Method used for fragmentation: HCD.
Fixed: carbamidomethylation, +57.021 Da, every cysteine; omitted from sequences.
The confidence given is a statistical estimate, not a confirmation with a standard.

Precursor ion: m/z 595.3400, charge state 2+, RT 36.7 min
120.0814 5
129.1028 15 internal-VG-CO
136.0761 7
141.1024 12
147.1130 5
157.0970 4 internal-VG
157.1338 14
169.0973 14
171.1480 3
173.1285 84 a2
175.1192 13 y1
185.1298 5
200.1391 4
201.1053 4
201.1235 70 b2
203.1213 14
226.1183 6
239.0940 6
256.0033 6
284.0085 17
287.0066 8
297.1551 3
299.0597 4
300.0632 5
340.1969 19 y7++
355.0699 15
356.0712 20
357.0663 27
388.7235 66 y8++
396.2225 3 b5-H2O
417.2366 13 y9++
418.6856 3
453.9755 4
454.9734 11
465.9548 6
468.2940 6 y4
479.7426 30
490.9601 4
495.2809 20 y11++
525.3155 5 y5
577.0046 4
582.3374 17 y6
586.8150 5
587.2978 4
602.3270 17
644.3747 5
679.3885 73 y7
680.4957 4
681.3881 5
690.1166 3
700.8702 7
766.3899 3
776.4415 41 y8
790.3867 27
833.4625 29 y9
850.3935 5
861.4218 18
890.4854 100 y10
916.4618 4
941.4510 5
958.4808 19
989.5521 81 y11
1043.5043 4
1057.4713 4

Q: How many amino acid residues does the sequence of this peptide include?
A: Peptide length = 13 residues.

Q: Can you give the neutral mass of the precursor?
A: 1188.665 Da; that is (m/z − 1.00728) times 2.

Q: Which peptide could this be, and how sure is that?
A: TVVGGPPGGPPVR, probability 99%

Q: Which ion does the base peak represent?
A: m/z 890.4854 is y10: the last 10 residues (GGPPGGPPVR), charge 1+.

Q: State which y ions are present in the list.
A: y1, y4, y5, y6, y7, y8, y9, y10 and y11.

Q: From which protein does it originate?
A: Putative segment polarity protein dishevelled homolog DVL1P1 (DVL1P1, P54792), residues 627 to 639 (other genes whose proteins hold it: 1).